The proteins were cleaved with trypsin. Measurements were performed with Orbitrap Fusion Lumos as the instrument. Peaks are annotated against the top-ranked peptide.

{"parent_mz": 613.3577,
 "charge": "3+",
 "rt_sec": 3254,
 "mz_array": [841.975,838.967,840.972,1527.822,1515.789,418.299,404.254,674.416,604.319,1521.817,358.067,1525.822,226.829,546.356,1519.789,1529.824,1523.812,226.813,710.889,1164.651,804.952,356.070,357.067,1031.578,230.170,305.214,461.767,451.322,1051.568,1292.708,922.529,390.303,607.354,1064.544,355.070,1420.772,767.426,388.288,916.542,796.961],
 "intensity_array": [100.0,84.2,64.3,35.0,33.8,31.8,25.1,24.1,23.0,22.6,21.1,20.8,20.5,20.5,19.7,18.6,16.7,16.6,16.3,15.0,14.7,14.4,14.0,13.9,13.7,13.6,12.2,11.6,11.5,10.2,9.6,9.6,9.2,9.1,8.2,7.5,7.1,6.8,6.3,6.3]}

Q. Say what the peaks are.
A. 305.214 (whole tag), 390.303 (a1), 404.254 (y4(2+)), 418.299 (b1), 461.767 (y5(2+)), 546.356 (b2), 607.354 (parent-H2O(3+)), 674.416 (b3), 710.889 (y9(2+)), 796.961 (b8(2+)), 916.542 (b5), 922.529 (y5), 1031.578 (b6), 1051.568 (y6), 1164.651 (y7), 1292.708 (y8), 1420.772 (y9)

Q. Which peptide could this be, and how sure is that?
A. [TMTpro]-LQQIEDEK[TMTpro]AR - 0.99

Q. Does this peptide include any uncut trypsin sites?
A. The enzyme failed to cut after K8, giving a count of 1.

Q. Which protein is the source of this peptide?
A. Peptide chain release factor 1 (prfA, Q6MRK9), residues 276 to 285.